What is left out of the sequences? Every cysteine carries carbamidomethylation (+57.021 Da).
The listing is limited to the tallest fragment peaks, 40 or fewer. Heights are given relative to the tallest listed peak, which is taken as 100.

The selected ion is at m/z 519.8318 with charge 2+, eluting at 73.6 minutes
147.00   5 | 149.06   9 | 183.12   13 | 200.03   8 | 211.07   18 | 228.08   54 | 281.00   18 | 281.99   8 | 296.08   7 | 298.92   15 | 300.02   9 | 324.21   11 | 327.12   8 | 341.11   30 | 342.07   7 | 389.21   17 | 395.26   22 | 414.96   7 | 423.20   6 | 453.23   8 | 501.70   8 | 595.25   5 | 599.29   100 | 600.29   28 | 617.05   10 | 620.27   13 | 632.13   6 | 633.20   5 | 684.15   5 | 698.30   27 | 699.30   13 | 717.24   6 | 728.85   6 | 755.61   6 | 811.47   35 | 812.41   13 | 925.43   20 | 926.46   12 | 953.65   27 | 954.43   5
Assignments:
y1: 147.00
y3: 389.21
y5: 599.29
y6: 698.30
y7: 811.47
y8: 925.43
b2: 228.08
b3: 341.11
b2-17: 211.07
b3-17: 324.21
b4-17: 423.20
a2: 200.03
y5 isotope: 600.29
y6 isotope: 699.30
y7 isotope: 812.41
y8 isotope: 926.46
Ranked matches:
#1 INLVPIIEK [0.99]
Molecular formula: C49H87N11O13; From protein: Trk system potassium uptake protein TrkA (trkA, D6GSY3); Residues: 330-338

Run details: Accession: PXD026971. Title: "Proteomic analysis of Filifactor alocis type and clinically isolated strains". Derived from Filifactor alocis. Recorded for this sample: material: cells; medium: fastidious anaerobe agar; time: 3 days; extract: tryptic digest (PreOmics iST). enzyme=trypsin. Which instrument and fragmentation? Orbitrap Fusion and HCD. The fragment scans are low resolution (about ±0.5 m/z).